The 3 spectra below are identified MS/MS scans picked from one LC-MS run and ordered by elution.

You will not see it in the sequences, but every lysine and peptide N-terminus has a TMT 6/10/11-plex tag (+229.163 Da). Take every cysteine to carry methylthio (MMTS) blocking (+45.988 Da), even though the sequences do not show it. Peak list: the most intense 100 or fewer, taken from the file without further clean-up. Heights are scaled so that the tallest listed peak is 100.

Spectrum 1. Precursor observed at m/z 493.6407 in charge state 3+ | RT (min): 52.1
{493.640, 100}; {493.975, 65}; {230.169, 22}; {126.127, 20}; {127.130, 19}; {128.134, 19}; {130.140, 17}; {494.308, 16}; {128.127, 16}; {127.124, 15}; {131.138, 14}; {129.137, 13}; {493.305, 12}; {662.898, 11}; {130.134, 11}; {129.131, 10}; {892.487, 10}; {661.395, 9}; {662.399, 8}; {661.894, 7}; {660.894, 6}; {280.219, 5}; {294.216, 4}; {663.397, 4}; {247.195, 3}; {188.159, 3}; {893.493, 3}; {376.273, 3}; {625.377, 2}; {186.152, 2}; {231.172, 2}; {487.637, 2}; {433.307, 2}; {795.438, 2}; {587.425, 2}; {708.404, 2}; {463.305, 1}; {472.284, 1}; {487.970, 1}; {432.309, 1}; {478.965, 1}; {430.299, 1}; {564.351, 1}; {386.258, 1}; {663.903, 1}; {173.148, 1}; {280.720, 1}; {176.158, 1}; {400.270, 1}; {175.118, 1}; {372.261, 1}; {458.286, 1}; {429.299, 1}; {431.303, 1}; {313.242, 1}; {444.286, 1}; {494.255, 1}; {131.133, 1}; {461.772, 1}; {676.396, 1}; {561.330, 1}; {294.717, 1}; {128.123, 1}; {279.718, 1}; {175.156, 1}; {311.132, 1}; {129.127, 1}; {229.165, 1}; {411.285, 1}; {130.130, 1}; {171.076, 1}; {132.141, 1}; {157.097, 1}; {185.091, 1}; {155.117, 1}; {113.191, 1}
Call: KPSGSTSK - 99%
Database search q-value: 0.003
Marked peaks: 126.127: reporter ion; 127.124: reporter ion; 127.130: reporter ion; 128.123: reporter ion; 128.127: reporter ion; 128.134: reporter ion; 129.127: reporter ion; 129.131: reporter ion; 129.137: reporter ion; 130.130: reporter ion; 130.134: reporter ion; 130.140: reporter ion; 131.133: reporter ion; 131.138: reporter ion; 132.141: reporter ion 13C; 230.169: whole tag; 231.172: whole tag 13C; 294.216: b(1)²⁺; 294.717: b(1)²⁺ 13C; 376.273: y(1); 386.258: b(3)²⁺; 458.286: b(5)²⁺; 463.305: y(2); 487.637: prec-H2O³⁺; 487.970: prec-H2O³⁺ 13C; 493.640: prec³⁺; 493.975: prec³⁺ 13C; 494.308: prec³⁺ 13C2; 564.351: y(3); 587.425: b(1); 708.404: y(5); 795.438: y(6); 892.487: y(7); 893.493: y(7) 13C

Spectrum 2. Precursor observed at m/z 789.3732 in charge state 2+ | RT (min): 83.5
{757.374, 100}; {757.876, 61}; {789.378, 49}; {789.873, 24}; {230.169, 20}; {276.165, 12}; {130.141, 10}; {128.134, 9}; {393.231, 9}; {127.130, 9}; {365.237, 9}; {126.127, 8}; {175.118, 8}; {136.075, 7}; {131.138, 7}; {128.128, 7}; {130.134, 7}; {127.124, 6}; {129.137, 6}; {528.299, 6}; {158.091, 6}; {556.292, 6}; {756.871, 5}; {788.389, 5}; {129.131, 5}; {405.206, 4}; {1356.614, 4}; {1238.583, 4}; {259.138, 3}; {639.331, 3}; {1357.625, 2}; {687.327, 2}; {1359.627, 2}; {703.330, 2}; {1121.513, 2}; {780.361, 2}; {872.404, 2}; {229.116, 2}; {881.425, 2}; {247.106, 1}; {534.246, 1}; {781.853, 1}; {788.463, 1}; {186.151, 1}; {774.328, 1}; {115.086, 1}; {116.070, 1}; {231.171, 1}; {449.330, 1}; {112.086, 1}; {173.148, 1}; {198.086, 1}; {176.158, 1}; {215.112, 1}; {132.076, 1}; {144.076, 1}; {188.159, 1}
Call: YYM[Oxidation]NQVEETR - 99%
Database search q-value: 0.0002
Marked peaks: 112.086: imm. R-NH3; 126.127: reporter ion; 127.124: reporter ion; 127.130: reporter ion; 128.128: reporter ion; 128.134: reporter ion; 129.131: reporter ion; 129.137: reporter ion; 130.134: reporter ion; 130.141: reporter ion; 131.138: reporter ion; 136.075: imm. Y; 158.091: y(1)-NH3; 175.118: y(1); 230.169: whole tag; 231.171: whole tag 13C; 259.138: y(2)-NH3; 276.165: y(2); 365.237: a(1); 393.231: b(1); 405.206: y(3); 528.299: a(2); 534.246: y(4); 556.292: b(2); 639.331: b(3)-CH4SO; 703.330: b(3); 757.374: prec-CH4SO²⁺; 757.876: prec-CH4SO²⁺ 13C; 780.361: prec-H2O²⁺; 881.425: b(5)-CH4SO; 1121.513: y(9)-CH4SO; 1238.583: b(8)-CH4SO

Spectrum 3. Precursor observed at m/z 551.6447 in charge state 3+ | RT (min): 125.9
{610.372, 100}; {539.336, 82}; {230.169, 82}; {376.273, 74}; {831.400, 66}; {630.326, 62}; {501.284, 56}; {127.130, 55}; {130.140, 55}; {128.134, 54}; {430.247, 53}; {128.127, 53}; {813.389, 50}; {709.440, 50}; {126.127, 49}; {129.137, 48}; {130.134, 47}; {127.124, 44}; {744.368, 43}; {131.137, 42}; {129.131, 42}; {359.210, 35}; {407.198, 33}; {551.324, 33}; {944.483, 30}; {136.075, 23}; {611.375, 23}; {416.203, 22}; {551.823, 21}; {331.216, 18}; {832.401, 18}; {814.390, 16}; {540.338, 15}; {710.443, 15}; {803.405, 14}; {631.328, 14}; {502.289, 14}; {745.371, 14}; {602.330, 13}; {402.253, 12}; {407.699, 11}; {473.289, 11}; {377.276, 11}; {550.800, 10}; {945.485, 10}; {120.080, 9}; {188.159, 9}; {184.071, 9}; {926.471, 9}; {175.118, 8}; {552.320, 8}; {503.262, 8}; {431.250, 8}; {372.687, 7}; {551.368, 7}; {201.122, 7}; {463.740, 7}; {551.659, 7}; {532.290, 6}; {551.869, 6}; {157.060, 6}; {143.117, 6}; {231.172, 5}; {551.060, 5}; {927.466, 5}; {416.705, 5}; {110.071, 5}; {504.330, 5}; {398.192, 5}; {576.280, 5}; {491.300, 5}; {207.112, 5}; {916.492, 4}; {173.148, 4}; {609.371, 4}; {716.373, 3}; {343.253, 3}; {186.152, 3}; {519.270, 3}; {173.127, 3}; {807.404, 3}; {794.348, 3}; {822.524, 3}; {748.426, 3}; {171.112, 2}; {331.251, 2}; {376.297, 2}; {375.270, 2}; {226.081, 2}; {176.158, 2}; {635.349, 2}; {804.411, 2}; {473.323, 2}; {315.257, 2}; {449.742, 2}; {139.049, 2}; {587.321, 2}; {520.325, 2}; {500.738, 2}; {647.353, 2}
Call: EAAENSLVAYK - 99%
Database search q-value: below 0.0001
Marked peaks: 126.127: reporter ion; 127.124: reporter ion; 127.130: reporter ion; 128.127: reporter ion; 128.134: reporter ion; 129.131: reporter ion; 129.137: reporter ion; 130.134: reporter ion; 130.140: reporter ion; 131.137: reporter ion; 136.075: imm. Y; 143.117: internal-VA-CO; 171.112: internal-VA; 173.127: internal-SL-CO; 201.122: internal-SL; 230.169: whole tag; 231.172: whole tag 13C; 331.216: a(1); 359.210: b(1); 376.273: y(1); 377.276: y(1) 13C; 402.253: a(2); 430.247: b(2); 431.250: b(2) 13C; 473.289: a(3); 501.284: b(3); 502.289: b(3) 13C; 539.336: y(2); 540.338: y(2) 13C; 602.330: a(4); 610.372: y(3); 611.375: y(3) 13C; 630.326: b(4); 631.328: b(4) 13C; 709.440: y(4); 710.443: y(4) 13C; 716.373: a(5); 744.368: b(5); 745.371: b(5) 13C; 803.405: a(6); 804.411: a(6) 13C; 813.389: b(6)-H2O; 814.390: b(6)-H2O 13C; 822.524: y(5); 831.400: b(6); 832.401: b(6) 13C; 916.492: a(7); 926.471: b(7)-H2O; 944.483: b(7); 945.485: b(7) 13C

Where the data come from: The study covers Mus musculus and Rattus norvegicus. The study asks how soluble guanylyl cyclase (GC1) alpha subunit transfers nitrosothiols to other proteins (transnitrosation) under oxidative stress, including to oxidized thioredoxin 1 and RhoA. Cysteine S-nitrosation targets were identified by TMT-labelled quantitative proteomics with biotin-switch enrichment of modified peptides. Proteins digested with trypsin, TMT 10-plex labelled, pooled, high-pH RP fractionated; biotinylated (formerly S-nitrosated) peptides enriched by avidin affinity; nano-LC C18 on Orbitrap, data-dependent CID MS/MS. The digestion used trypsin. Analysis was carried out on Q Exactive HF.